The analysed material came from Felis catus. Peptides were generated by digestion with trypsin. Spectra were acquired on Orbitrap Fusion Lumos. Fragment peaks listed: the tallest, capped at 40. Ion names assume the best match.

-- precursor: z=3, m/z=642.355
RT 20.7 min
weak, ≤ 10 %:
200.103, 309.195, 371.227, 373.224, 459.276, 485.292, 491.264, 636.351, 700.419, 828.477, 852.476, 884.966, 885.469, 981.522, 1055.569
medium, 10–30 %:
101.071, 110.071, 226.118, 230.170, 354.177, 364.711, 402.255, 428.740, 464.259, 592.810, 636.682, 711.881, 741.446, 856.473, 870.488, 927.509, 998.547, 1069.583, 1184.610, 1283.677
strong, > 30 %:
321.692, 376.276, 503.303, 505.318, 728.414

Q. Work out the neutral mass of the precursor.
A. Applying (m/z − 1.00728) × 3 yields 1924.043 Da.

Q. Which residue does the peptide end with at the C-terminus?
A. K (lysine).

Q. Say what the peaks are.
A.
376.28  y1 +K(+229.16)
505.32  y2 +E
321.69  y3(2+) +H
741.45  y4 +V
371.23  y4(2+)
870.49  y5 +E
998.55  y6 +Q
1069.58  y7 +A
711.88  y10(2+) +PQQ
402.26  b2 +(+229.16)-TA
503.30  b3 +T
728.41  b5 +PQ
856.47  b6 +Q
927.51  b7 +A
1055.57  b8 +Q
1184.61  b9 +E
1283.68  b10 +V
852.48  y5-18
981.52  y6-17
491.26  y6-17(2+)
485.29  b3-18
700.42  a5
828.48  a6
636.35  prec-18(3+)
636.68  prec-17(3+)
200.10  internal QA
226.12  internal PQ
354.18  internal PQQ
101.07  immonium Q
110.07  immonium H
230.17  cleaved tag

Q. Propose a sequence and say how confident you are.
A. (+229.16)-TATPQQAQEVHEK(+229.16), 99%

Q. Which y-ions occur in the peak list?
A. y1, y2, y3, y4, y5, y6, y7 and y10.

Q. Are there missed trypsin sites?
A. None present.

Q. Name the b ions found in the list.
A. b2, b3, b5, b6, b7, b8, b9 and b10.